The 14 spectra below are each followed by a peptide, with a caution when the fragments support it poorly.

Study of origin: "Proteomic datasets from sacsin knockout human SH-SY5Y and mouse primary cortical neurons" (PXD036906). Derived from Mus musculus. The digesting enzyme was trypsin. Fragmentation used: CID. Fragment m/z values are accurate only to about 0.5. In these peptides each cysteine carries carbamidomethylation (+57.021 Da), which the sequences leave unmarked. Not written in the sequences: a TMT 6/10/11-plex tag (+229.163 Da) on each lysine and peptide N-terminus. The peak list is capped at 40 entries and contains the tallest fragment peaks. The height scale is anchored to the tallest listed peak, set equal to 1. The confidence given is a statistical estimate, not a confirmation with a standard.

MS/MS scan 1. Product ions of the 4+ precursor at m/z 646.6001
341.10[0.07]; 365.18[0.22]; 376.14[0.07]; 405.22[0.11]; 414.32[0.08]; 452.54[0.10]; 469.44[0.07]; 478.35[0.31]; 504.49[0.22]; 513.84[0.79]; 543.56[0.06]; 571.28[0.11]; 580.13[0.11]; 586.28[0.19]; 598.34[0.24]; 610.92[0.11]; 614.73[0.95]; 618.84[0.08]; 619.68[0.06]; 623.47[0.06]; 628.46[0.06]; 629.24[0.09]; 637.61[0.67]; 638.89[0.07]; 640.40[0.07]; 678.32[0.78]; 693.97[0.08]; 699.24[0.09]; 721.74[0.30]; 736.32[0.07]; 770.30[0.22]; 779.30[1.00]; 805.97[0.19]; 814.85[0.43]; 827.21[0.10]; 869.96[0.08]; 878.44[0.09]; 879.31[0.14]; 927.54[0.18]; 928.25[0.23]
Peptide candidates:
  AALLTQQADSPEDREPQQK (near certain, 99%)
Calculated monoisotopic mass: 2582.3706 Da
Mass error: +0.3 ppm
Source protein: Zinc phosphodiesterase ELAC protein 2 (Elac2, Q80Y81)
Species: Mus musculus
Precursor neutral mass: 2582.371 Da
Residues whose order the peaks leave open: A1-L4, P11-E15, P16-Q17
Peak labels:
- y(11) 2+, 779.30
- b(10) 2+, 614.73
- y(9) 2+, 678.32
- y(12) 2+, 814.85
- b(7) 2+, 478.35
- y(10) 2+, 721.74
- b(4), 598.34
- b(15) 2+, 928.25
- y(4) 2+, 365.18
- y(2), 504.49
- y(12)-H2O 2+, 805.97
- y(13) 2+, 879.31
- b(9) 2+, 571.28
- y(14) 3+, 629.24
- b(5), 699.24
- y(13)-H2O 2+, 869.96
- y(1), 376.14
- y(12) 3+, 543.56

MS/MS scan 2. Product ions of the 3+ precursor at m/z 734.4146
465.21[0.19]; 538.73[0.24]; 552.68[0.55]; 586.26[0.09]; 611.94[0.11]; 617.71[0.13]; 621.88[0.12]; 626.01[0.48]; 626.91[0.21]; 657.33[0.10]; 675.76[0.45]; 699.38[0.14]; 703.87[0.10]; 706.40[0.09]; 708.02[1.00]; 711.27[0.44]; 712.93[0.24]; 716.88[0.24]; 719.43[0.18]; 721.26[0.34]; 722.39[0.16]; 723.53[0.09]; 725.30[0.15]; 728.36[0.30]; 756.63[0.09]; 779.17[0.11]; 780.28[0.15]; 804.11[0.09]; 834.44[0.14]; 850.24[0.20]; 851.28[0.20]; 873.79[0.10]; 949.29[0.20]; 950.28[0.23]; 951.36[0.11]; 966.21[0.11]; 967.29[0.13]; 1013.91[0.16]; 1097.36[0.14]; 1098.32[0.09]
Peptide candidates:
  KVQDLEAAQALAQSDR (very likely, 90%)
Calculated monoisotopic mass: 2200.2217 Da
Mass error: +0.1 ppm
Source protein: Unconventional myosin-Vb (Myo5b, P21271)
Species: Mus musculus
Precursor neutral mass: 2200.222 Da
Residues whose order the peaks leave open: K1-D4, L5-E6, A10-D15
Peak labels:
- b(9) 2+, 721.26
- b(4) 2+, 465.21
- b(15) 2+, 1013.91
- b(7) 2+, 621.88
- b(8) 2+, 657.33
- b(6) 2+, 586.26

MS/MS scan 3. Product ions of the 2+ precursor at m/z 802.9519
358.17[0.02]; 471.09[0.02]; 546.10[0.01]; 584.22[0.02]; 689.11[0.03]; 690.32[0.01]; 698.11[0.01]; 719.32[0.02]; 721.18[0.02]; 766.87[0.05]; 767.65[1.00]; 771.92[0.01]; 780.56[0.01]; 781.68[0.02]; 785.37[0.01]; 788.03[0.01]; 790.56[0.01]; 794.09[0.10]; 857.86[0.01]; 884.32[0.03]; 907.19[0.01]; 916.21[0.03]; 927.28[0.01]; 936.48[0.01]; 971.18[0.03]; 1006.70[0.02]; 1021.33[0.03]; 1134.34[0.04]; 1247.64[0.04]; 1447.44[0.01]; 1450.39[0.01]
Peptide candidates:
  QILNGELTGGAFR (very likely, 90%)
Calculated monoisotopic mass: 1603.8885 Da
Mass error: +0.5 ppm
Source protein: Oxysterol-binding protein-related protein 6 (Osbpl6, Q8BXR9)
Species: Mus musculus
Precursor neutral mass: 1603.889 Da
Residues whose order the peaks leave open: N4-E6, L7-R13
Peak labels:
- precursor-H2O 2+, 794.09
- y(12), 1247.64
- y(11), 1134.34
- y(10), 1021.33
- b(6), 884.32
- b(3), 584.22
- b(1), 358.17
- y(7), 721.18
- b(2), 471.09

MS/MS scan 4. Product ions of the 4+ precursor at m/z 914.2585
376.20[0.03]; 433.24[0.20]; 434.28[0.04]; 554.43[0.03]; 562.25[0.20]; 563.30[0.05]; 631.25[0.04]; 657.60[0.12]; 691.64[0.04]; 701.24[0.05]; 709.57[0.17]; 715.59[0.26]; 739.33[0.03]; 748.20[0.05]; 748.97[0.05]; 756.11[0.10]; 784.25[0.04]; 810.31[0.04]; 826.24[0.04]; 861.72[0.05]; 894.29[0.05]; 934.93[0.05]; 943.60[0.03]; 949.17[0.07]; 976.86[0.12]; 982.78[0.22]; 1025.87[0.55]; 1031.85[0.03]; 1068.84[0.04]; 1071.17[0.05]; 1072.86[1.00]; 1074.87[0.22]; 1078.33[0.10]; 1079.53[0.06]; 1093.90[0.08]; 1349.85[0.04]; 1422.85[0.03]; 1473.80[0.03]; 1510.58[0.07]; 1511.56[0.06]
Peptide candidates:
  LPAEVSPINYSLCLKPDLLDFTFEGK (very likely, 90%)
Calculated monoisotopic mass: 3653.0035 Da
Mass error: +0.4 ppm
Source protein: Puromycin-sensitive aminopeptidase (Npepps, Q11011)
Species: Mus musculus
Precursor neutral mass: 3653.005 Da
Residues whose order the peaks leave open: L1-V5, P7-Y10, S11-L12, C13-K15, P16-F21
Peak labels:
- b(15) 2+, 1072.86
- y(2), 433.24
- y(3), 562.25
- y(4), 709.57
- b(10) 2+, 657.60
- y(11) 2+, 756.11
- y(11), 1510.58
- y(11) isotope, 1511.56
- y(3) isotope, 563.30
- y(14) 2+, 1071.17
- y(5), 810.31
- y(2) isotope, 434.28
- b(6), 826.24
- y(1), 376.20
- b(21) 2+, 1422.85
- b(5), 739.33
- y(20) 3+, 943.60

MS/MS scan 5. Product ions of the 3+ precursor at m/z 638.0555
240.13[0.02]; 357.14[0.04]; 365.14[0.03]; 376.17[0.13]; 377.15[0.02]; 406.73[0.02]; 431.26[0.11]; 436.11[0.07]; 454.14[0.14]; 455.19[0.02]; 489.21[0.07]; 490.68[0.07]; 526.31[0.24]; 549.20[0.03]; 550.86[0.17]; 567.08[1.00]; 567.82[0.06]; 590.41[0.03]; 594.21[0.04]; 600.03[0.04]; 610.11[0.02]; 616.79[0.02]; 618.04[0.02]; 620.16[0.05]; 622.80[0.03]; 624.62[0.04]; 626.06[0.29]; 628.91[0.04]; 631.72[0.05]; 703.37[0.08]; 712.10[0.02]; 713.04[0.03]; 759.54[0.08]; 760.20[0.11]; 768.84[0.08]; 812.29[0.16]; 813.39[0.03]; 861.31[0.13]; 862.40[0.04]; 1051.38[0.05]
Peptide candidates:
  ALEGIVPAAPSSTLK (near certain, 99%)
Calculated monoisotopic mass: 1911.1447 Da
Mass error: +0.0 ppm
Source protein: LON peptidase N-terminal domain and ring finger 2 (Lonrf2, F6ZE64)
Species: Mus musculus
Precursor neutral mass: 1911.145 Da
Residues whose order the peaks leave open: A1-V6, P7-A8, P10-T13
Peak labels:
- b(9) 2+, 526.31
- y(9) 2+, 550.86
- b(6), 812.29
- y(1), 376.17
- y(6), 861.31
- b(14)-H2O 2+ or b(14)-NH3 2+, 760.20
- y(6) 2+, 431.26
- b(13)-H2O 2+, 703.37
- b(14) 2+, 768.84
- y(2), 489.21
- b(8) 2+, 490.68
- b(9), 1051.38
- y(6) isotope, 862.40
- b(6) isotope, 813.39
- y(1) isotope, 377.15

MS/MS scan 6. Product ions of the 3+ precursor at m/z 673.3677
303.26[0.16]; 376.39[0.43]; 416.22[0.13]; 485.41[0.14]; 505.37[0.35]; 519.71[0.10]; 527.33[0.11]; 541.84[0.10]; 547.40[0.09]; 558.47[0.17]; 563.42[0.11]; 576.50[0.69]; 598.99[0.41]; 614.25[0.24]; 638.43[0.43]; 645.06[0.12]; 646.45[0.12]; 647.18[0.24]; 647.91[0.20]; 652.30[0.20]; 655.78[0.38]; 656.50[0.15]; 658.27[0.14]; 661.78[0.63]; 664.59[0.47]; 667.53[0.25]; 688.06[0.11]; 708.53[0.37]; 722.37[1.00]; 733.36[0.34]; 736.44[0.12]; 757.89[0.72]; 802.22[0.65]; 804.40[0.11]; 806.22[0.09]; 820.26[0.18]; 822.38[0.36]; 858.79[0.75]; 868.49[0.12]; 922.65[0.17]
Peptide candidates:
  LQQGLVTSSAEQMLQR (very likely, 90%)
Calculated monoisotopic mass: 2017.0829 Da
Mass error: -0.8 ppm
Source protein: Capping protein, Arp2/3 and myosin-I linker protein 3 (Carmil3, Q3UFQ8)
Species: Mus musculus
Precursor neutral mass: 2017.081 Da
Residues whose order the peaks leave open: L1-G4, L5-V6, T7-A10, E11-Q12
Peak labels:
- b(14) 2+, 858.79
- b(13) 2+, 802.22
- b(4)-H2O, 638.43
- b(10)-H2O 2+, 598.99
- precursor-H2O 3+, 667.53
- b(15) 2+, 922.65
- y(2), 303.26
- b(4), 656.50
- y(3), 416.22
- b(12) 2+, 736.44
- b(6), 868.49
- b(9)-H2O 2+, 563.42
- y(6), 804.40
- y(4), 547.40

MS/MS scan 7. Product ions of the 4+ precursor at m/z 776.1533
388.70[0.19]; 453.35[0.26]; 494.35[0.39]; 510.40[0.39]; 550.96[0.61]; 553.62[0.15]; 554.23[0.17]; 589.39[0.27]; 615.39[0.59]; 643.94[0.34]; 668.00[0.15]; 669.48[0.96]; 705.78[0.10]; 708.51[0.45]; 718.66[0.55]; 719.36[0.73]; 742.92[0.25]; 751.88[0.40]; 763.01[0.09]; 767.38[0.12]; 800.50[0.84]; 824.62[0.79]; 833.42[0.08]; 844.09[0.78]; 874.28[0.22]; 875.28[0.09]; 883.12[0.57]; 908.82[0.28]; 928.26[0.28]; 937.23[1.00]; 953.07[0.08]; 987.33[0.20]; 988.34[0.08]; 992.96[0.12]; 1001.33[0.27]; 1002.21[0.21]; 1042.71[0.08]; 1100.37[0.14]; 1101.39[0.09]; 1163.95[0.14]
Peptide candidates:
  VTSLDELLEGESYVCASNEPFRK (near certain, 99%)
Calculated monoisotopic mass: 3100.5793 Da
Mass error: +1.6 ppm
Source protein: Serine/threonine-protein kinase DCLK2 (Dclk2, Q6PGN3)
Species: Mus musculus
Precursor neutral mass: 3100.584 Da
Residues whose order the peaks leave open: V1-L7, A16-S17, P20-K23
Peak labels:
- y(14) 2+, 937.23
- y(9) 2+, 669.48
- y(11) 2+, 800.50
- b(13)-H2O 2+, 824.62
- y(12) 2+, 844.09
- b(14) 2+, 883.12
- b(11) 2+, 708.51
- b(12) 2+, 751.88
- y(6) 2+, 510.40
- y(13) 2+, 908.82
- y(8) 2+, 589.39
- y(5) 2+, 453.35
- b(12)-H2O 2+, 742.92
- b(6) or b(14)-H2O 2+, 874.28
- b(7), 987.33
- y(4) 2+, 388.70
- y(15) 3+, 668.00
- b(19) 2+, 1163.95
- y(16) 3+, 705.78
- b(7) isotope, 988.34
- b(13) 2+, 833.42

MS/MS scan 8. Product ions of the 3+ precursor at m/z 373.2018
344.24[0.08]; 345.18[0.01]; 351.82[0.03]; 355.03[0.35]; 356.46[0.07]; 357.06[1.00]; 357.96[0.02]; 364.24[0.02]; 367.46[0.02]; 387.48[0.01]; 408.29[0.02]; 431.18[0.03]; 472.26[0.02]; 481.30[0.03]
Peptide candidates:
  DRADQQR (very likely, 90%)
Calculated monoisotopic mass: 1116.5839 Da
Mass error: -0.3 ppm
Source protein: WASH complex subunit 5 (Washc5, Q8C2E7)
Species: Mus musculus
Precursor neutral mass: 1116.584 Da
Residues whose order the peaks leave open: D1-D4, Q5-R7
Peak labels:
- b(4) 2+, 344.24
- y(3), 431.18

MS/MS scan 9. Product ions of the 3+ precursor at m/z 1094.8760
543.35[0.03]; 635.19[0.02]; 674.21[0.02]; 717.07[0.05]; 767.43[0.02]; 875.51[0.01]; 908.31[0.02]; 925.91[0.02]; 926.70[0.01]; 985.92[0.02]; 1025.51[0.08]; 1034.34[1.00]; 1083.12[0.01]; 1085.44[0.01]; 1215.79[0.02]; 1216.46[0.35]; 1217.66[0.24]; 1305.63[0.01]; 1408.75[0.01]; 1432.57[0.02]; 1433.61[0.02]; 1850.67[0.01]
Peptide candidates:
  ESLDPSNLMPPPNQTPSPDQPFTLSTSR (very likely, 90%)
Calculated monoisotopic mass: 3281.6077 Da
Mass error: -0.5 ppm
Source protein: Holocytochrome c-type synthase (Hccs, P53702)
Species: Mus musculus
Precursor neutral mass: 3281.606 Da
Residues whose order the peaks leave open: E1-D4, P5-L8, P11-T15, P16-Q20, P21-R28
Peak labels:
- y(19) 2+, 1034.34
- b(9), 1216.46
- b(9) isotope, 1217.66
- y(13) 2+, 717.07
- b(8) 2+, 543.35
- y(13), 1432.57
- y(18) 2+, 985.92
- y(13) isotope, 1433.61
- y(8), 908.31
- b(15) 2+, 925.91
- b(4), 674.21
- b(8), 1085.44

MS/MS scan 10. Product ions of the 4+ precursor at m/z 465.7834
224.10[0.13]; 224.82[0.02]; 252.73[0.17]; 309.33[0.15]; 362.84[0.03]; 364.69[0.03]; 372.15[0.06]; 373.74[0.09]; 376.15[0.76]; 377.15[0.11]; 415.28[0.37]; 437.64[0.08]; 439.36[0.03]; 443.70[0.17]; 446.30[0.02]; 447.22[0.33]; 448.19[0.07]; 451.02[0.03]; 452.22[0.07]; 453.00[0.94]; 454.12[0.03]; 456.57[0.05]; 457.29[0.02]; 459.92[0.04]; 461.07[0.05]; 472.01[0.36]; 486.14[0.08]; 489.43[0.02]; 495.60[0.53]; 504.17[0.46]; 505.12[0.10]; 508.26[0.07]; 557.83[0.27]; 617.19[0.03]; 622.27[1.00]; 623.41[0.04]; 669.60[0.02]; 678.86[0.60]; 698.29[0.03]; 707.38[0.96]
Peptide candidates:
  AHDVLHLVELGAK (near certain, 99%)
Calculated monoisotopic mass: 1859.1035 Da
Mass error: +0.6 ppm
Source protein: 8-oxo-dGDP phosphatase NUDT18 (Nudt18, Q3U2V3)
Species: Mus musculus
Precursor neutral mass: 1859.104 Da
Residues whose order the peaks leave open: A1-L7
Peak labels:
- b(9) 2+, 622.27
- b(11) 2+, 707.38
- b(10) 3+, 453.00
- y(1), 376.15
- b(10) 2+, 678.86
- b(12) 3+, 495.60
- y(3), 504.17
- b(9) 3+, 415.28
- b(11) 3+, 472.01
- y(2), 447.22
- b(8) 2+, 557.83
- y(3) 2+, 252.73
- y(4) 2+, 309.33
- y(2) 2+, 224.10
- y(1) isotope, 377.15
- y(3) isotope, 505.12
- y(5) 2+, 373.74
- y(3)-H2O, 486.14
- y(2) isotope, 448.19
- b(7) 2+, 508.26
- y(4), 617.19

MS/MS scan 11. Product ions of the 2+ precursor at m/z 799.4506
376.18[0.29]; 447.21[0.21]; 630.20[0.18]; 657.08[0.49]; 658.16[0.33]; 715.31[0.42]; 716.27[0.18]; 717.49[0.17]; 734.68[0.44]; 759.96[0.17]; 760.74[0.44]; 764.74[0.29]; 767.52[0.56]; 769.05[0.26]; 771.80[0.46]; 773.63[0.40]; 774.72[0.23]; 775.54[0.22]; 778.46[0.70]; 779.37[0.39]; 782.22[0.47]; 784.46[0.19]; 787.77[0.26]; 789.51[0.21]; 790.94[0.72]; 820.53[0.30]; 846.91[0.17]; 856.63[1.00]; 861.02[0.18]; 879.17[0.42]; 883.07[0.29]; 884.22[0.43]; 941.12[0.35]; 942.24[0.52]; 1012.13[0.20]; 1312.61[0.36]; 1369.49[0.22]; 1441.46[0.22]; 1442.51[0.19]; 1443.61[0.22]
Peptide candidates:
  GPCLPELLSNIR (toss-up, 50%)
  YSALRDESAK (long shot, 5%)
Another sequence also explains some of the peaks.
Precursor neutral mass: 1596.887 Da
Peak labels (best match):
- b(4), 657.08
- y(6), 715.31
- y(8), 941.12
- b(6), 883.07
- y(6) isotope, 716.27

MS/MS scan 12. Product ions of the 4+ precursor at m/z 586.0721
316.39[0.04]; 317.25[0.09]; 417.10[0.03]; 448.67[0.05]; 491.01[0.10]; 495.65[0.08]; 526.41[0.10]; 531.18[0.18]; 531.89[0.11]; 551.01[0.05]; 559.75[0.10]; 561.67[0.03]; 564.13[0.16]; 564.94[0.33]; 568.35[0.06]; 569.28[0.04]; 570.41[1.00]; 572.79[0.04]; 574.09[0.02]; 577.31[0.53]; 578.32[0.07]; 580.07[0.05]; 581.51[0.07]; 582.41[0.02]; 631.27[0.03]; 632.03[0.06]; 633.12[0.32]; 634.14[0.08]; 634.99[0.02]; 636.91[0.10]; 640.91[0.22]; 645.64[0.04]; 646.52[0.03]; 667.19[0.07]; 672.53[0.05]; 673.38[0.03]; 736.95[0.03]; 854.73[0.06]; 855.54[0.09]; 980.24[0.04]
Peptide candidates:
  EYDTLEAQTAKPCK (near certain, 99%)
Calculated monoisotopic mass: 2340.2604 Da
Mass error: -0.5 ppm
Source protein: Ceramide synthase 1 (Cers1, P27545)
Species: Mus musculus
Precursor neutral mass: 2340.259 Da
Residues whose order the peaks leave open: E1-E6, Q8-T9, A10-K11, P12-K14
Peak labels:
- y(3), 633.12
- b(9) 2+, 640.91
- b(7) 2+, 526.41
- b(6) 2+, 491.01
- y(7)-H2O 2+, 636.91
- y(3) 2+, 317.25
- y(3) isotope, 634.14

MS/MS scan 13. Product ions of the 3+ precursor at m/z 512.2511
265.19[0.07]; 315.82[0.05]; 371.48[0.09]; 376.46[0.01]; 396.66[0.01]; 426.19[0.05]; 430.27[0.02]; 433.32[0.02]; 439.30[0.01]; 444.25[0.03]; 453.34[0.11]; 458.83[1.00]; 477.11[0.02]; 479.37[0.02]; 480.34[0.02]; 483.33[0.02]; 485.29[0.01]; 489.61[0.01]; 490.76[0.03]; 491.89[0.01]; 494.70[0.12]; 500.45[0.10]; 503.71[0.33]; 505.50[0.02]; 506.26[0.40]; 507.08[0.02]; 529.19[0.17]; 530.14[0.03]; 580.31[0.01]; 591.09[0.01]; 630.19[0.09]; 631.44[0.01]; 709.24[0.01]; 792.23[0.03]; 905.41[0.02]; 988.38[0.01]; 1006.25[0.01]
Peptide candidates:
  M(+15.99)NEDGLTPEQR (very likely, 90%)
Calculated monoisotopic mass: 1533.7296 Da
Mass error: +1.2 ppm
Source protein: Visinin-like protein 1 (Vsnl1, P62761)
Species: Mus musculus
Precursor neutral mass: 1533.731 Da
Residues whose order the peaks leave open: M1-G5, P8-R11
Peak labels:
- precursor-H2O 3+, 506.26
- b(7) 2+, 503.71
- y(4), 529.19
- b(7)-H2O 2+, 494.70
- b(6) 2+, 453.34
- y(5), 630.19
- y(4) 2+, 265.19
- y(5) 2+, 315.82
- b(5), 792.23
- b(6)-H2O 2+, 444.25
- y(4) isotope, 530.14
- b(6), 905.41

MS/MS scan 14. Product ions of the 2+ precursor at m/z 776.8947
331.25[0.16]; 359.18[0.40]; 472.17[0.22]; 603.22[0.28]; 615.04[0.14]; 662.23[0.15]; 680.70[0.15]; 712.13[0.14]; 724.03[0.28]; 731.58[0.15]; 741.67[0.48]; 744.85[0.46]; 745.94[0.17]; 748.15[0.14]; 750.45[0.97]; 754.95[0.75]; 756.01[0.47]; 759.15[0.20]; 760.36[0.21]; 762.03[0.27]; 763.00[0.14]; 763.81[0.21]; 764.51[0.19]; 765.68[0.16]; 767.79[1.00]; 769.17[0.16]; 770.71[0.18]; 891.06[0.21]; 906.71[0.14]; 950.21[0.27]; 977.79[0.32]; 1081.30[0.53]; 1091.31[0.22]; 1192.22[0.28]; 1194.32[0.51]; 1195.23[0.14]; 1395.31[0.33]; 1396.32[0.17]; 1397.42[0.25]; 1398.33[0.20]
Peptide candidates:
  EIMCQSLTWR (near certain, 99%)
Calculated monoisotopic mass: 1551.7741 Da
Mass error: +0.5 ppm
Source protein: SEC14-like protein 1 (Sec14l1, A8Y5H7)
Species: Mus musculus
Precursor neutral mass: 1551.775 Da
Residues whose order the peaks leave open: C4-Q5, S6-L7, W9-R10
Peak labels:
- precursor-H2O 2+, 767.79
- y(8), 1081.30
- y(9), 1194.32
- b(1), 359.18
- b(8), 1192.22
- b(3), 603.22
- y(7), 950.21
- b(2), 472.17
- b(7), 1091.31
- b(5), 891.06
- y(5), 662.23
- y(9) isotope, 1195.23